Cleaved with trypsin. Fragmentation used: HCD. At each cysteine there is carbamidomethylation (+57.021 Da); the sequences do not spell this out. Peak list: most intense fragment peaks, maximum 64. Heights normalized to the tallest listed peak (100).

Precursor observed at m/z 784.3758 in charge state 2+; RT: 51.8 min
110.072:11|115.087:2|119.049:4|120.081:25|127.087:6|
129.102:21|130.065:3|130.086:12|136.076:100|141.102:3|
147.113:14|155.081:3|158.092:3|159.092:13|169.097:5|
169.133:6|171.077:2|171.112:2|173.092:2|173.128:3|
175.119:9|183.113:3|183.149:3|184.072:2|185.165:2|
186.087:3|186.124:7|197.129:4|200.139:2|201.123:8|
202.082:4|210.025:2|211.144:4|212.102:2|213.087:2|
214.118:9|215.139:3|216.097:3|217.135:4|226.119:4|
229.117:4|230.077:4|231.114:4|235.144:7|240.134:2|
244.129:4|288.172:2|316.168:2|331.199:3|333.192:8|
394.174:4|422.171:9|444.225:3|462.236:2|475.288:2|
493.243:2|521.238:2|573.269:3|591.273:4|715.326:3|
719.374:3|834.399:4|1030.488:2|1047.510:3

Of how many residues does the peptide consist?
Residues: 12.

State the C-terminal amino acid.
Lysine [K].

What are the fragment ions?
147.113: y1, 333.192: y2, 462.236: y3, 591.273: y4, 719.374: y5, 834.399: y6, 1047.510: y8, 422.171: b3, 521.238: b4, 129.102: y1-H2O, 130.086: y1-NH3, 316.168: y2-NH3, 444.225: y3-H2O, 573.269: y4-H2O, 1030.488: y8-NH3, 231.114: a2, 394.174: a3, 493.243: a4, 186.124: internal VN-CO, 214.118: internal VN, 244.129: internal DK, 120.081: imm(F), 136.076: imm(Y), 159.092: imm(W)

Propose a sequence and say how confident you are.
1. (-17.03)-QFYVNVDKEEWK [high]

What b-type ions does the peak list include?
b3 and b4.

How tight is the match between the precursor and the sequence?
The mass error is +1.0 ppm, as the calculated m/z is 784.3750.